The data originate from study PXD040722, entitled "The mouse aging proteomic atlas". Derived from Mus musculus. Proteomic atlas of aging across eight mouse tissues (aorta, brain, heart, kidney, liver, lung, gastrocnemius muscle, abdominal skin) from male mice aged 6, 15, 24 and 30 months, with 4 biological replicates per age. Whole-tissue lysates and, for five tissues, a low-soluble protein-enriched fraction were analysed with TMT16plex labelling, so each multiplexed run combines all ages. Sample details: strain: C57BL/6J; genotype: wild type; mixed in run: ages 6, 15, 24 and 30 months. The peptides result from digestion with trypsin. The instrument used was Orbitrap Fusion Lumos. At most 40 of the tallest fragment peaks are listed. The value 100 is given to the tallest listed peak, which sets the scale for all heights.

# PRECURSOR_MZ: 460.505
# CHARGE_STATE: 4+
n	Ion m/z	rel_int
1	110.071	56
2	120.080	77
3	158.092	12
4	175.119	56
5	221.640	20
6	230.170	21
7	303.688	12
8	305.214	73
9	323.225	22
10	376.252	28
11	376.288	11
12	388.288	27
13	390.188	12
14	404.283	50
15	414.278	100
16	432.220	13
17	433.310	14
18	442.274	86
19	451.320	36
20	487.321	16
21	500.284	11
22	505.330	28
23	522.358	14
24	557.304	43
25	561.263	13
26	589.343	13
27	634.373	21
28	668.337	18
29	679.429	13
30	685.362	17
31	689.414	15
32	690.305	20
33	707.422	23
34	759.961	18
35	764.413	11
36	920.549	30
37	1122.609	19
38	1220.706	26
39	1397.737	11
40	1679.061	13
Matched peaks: 110.071 imm(H), 120.080 imm(F), 158.092 y1-NH3, 175.119 y1, 221.640 b1^2, 305.214 intact tag, 414.278 a1, 432.220 y3, 442.274 b1, 561.263 y4, 589.343 b2, 690.305 y5, 1122.609 y6, 1397.737 y8
Suggested sequence: (+304.21)-HFQK(+304.21)EEQER (very high)
Modified residues: a TMTpro tag on the N-terminus and a TMTpro tag on K4; Monoisotopic mass: 1837.9932 Da; Backbone bonds with an ion: 7 of 8; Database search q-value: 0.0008